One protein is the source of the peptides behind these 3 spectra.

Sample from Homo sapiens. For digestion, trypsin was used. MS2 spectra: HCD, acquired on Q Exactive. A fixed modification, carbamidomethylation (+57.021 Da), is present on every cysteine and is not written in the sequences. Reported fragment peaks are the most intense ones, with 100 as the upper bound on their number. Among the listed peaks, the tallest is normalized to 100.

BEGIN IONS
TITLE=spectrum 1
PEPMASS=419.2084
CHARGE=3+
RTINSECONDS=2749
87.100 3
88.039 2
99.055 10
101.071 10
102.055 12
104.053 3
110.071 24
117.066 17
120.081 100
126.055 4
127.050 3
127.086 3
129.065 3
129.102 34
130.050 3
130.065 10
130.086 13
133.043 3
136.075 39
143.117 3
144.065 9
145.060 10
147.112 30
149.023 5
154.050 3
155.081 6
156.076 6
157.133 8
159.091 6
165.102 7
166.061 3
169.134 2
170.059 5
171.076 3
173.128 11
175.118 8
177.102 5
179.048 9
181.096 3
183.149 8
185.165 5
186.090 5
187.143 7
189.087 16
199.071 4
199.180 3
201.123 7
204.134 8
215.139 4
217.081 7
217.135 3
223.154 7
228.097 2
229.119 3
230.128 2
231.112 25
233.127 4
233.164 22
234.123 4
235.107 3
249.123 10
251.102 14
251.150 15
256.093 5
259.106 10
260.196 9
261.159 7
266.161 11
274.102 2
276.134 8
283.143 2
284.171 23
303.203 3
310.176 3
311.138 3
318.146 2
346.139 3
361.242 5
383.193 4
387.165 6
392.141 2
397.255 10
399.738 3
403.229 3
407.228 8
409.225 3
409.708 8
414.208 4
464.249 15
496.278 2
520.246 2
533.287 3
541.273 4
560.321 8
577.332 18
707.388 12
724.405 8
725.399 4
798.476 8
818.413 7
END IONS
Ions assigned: y(1) +K at 147.112, y(2) +H at 284.171, y(3) +L at 397.255, y(4) +Y at 560.321, y(5) +F at 707.388, b(2) +GS at 145.060, b(3) +E at 274.102, y(1)-H2O at 129.102, y(1)-NH3 at 130.086, y(2)-H2O at 266.161, y(6)-NH3 at 818.413, y(6)-NH3++ at 409.708, b(2)-H2O at 127.050, b(3)-H2O at 256.093, a(2) at 117.066, Imm-Q at 101.071, Imm-E at 102.055, Imm-H at 110.071, Imm-F at 120.081, Imm-Y at 136.075
Top candidate: GSEFQFYLHK
ID confidence: 99%
Alternatives: none

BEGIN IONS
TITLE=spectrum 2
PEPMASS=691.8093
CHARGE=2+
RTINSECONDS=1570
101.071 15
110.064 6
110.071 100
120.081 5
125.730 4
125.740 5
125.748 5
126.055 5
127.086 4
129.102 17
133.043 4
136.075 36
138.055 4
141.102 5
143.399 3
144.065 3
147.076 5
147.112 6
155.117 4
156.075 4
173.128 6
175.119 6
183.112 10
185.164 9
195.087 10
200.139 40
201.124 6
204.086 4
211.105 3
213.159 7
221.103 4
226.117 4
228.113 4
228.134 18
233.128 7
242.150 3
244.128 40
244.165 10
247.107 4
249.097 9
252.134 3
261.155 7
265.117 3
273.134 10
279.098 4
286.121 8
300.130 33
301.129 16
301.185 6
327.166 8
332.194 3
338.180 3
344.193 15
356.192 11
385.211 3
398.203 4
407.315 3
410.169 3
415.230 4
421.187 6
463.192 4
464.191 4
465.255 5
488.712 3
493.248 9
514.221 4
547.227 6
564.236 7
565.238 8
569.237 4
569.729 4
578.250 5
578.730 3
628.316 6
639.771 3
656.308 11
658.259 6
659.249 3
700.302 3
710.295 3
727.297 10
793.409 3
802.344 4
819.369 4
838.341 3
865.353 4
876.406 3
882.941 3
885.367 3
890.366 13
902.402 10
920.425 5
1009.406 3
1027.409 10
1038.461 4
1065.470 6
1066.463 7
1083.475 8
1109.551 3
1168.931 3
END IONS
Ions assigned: y(3) +HGS at 300.130, y(4) +Y at 463.192, y(5) +T at 564.236, y(6) +Y at 727.297, y(7) +Y at 890.366, y(8) +H at 1027.409, y(8)++ at 514.221, y(9)++ +Q at 578.250, b(2) +NL at 228.134, b(3) +Q at 356.192, b(4) +H at 493.248, b(5) +Y at 656.308, b(6) +Y at 819.369, b(7) +T at 920.425, b(8) +Y at 1083.475, y(8)-H2O at 1009.406, y(9)-H2O++ at 569.237, y(9)-NH3++ at 569.729, b(2)-NH3 at 211.105, b(3)-H2O at 338.180, b(6)-NH3 at 802.344, b(7)-H2O at 902.402, b(8)-H2O at 1065.470, b(8)-NH3 at 1066.463, a(2) at 200.139, a(4) at 465.255, a(5) at 628.316, internal HG at 195.087, internal LQ at 242.150, internal YT-H2O at 247.107, internal YT at 265.117, internal HY-CO at 273.134, internal HY at 301.129, internal HYY at 464.191, internal HYYT at 565.238, Imm-Q at 101.071, Imm-H at 110.071, Imm-Y at 136.075
Top candidate: NLQHYYTYHGS
ID confidence: 99%
Alternatives: none

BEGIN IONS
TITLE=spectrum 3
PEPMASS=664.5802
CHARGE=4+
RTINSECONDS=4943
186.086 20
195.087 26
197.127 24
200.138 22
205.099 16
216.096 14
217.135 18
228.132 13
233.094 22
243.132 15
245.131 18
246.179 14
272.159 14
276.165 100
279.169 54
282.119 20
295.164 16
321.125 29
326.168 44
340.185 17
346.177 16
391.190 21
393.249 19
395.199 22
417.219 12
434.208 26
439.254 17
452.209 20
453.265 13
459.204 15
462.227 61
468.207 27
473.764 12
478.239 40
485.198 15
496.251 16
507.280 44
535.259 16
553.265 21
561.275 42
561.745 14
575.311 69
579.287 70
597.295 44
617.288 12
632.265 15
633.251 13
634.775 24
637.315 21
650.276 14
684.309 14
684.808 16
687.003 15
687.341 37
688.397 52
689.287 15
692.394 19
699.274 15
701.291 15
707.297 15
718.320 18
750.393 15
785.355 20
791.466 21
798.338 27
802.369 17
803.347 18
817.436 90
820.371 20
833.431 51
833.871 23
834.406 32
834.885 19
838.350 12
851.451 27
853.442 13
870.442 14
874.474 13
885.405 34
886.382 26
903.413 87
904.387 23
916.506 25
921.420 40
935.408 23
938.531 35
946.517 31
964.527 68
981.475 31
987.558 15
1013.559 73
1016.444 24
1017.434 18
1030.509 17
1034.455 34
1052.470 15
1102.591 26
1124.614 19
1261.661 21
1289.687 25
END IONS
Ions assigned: y(2) +VK at 246.179, y(3) +F at 393.249, y(3)++ at 197.127, y(6) +LAD at 692.394, y(7) +V at 791.466, y(8) +F at 938.531, y(9) +W at 1124.614, y(10) +H at 1261.661, y(16)++ at 981.475, y(17)+++ +P at 687.003, b(2) +HG at 195.087, b(3) +S at 282.119, b(4) +L at 395.199, b(5) +T at 496.251, b(6) +T at 597.295, b(10) at 1052.470, b(5)-H2O at 478.239, b(6)-H2O at 579.287, b(10)-H2O at 1034.455
Top candidate: HGSLTTPPCTENVHWFVLADFVK
ID confidence: 99%
Alternatives: none

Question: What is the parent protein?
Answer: Carbonic anhydrase 6 (CA6, P23280).

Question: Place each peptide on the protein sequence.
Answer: NLQHYYTYHGS (208-218), HGSLTTPPCTENVHWFVLADFVK (216-238), GSEFQFYLHK (286-295).

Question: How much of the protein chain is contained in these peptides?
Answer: The protein has 308 residues and they cover 41 of them (13%).